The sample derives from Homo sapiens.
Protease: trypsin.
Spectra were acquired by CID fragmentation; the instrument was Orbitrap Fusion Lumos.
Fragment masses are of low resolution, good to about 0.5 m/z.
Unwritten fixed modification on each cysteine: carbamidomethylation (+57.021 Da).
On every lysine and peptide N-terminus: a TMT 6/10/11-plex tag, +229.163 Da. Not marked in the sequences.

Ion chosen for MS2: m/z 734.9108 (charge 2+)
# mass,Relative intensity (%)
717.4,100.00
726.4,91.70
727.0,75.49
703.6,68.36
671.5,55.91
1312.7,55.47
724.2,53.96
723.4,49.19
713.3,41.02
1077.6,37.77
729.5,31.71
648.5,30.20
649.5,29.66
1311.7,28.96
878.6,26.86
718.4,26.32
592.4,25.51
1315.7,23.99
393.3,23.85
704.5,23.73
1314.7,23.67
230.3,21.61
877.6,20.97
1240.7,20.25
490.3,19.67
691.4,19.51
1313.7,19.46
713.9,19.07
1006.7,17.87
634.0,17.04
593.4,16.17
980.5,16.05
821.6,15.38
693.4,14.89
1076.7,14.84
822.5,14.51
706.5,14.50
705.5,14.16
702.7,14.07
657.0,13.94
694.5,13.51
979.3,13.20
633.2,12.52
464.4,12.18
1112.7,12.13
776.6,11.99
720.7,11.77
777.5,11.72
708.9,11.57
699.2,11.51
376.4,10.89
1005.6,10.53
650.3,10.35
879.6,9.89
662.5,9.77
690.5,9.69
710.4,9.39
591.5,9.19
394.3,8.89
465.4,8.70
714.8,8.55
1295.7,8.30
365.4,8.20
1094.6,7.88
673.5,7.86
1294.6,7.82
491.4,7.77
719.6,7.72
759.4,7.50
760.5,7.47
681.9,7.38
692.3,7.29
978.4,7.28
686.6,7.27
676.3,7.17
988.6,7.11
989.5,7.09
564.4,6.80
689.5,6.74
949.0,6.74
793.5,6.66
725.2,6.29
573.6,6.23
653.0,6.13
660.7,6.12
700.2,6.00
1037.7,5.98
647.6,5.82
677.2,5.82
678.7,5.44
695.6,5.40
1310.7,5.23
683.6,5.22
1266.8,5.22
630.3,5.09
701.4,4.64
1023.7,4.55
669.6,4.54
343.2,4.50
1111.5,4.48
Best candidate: YAQTQGTGGK
Confidence: 0.99
Modifications: only the fixed ones | Elemental formula: C58[13C]8H107N15[15N]2O20 | Monoisotopic mass: 1467.8087 Da | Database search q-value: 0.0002 | From protein: Methionine synthase (MTR, Q99707) | Protein positions: 649-658
Peak identities: y1 at 376.4, y3 at 490.3, y4 at 591.5, y5 at 648.5, y6 at 776.6, y7 at 877.6, y8 at 1005.6, y9 at 1076.7, b1 at 393.3, b2 at 464.4, b3 at 592.4, b4 at 693.4, b5 at 821.6, b6 at 878.6, y6-NH3 at 759.4, y8-NH3 at 988.6, b4-NH3 at 676.3, a1 at 365.4, a3 at 564.4, a5 at 793.5, parent-H2O²⁺ at 726.4, b1 M+1 at 394.3, y3 M+1 at 491.4, b6 M+1 at 879.6